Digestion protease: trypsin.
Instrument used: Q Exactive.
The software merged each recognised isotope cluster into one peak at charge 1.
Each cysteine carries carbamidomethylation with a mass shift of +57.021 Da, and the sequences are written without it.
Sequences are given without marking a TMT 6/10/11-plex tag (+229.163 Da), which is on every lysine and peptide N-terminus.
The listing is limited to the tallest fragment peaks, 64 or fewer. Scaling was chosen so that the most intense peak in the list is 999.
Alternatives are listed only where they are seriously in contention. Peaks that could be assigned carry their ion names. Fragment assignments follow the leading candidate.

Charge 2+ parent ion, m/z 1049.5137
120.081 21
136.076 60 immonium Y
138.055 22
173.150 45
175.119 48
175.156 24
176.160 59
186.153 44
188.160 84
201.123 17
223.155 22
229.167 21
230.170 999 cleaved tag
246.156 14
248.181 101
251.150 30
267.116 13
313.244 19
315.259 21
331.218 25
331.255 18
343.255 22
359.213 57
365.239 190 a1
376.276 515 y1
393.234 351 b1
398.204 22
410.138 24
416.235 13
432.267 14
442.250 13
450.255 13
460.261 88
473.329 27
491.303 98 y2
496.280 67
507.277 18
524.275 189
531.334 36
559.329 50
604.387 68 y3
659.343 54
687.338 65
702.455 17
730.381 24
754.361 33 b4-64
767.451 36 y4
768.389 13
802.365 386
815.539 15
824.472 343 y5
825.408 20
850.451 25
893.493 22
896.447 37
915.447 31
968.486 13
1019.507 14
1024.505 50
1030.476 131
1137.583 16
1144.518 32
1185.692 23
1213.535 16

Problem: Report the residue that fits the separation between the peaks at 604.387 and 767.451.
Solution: The interval measures 163.064 and matches tyrosine (Y), residue mass 163.063.

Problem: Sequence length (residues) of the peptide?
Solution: Peptide length = 13 residues.

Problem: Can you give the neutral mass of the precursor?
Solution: First m/z − 1.00728, then × 2: 2097.013 Da.

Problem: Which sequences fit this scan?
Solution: YM(ox)YDIDNNGYLDK, 99%